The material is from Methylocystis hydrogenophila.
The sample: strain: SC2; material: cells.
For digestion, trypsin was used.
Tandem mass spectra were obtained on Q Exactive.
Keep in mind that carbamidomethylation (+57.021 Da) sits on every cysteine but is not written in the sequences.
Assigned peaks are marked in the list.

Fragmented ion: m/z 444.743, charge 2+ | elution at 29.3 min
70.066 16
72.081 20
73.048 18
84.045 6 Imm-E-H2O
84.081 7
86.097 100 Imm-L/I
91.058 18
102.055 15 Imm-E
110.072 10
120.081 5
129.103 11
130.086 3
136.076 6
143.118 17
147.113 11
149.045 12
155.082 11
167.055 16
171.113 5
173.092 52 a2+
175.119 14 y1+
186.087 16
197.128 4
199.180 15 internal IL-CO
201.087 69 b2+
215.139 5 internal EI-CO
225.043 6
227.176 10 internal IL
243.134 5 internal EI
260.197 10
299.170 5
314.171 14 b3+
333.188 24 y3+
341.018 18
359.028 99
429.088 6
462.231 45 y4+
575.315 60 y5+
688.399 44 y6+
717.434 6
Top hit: AEILEGTR (prob. 99%)
Modified residues: none | Bonds covered: 5 of 7 | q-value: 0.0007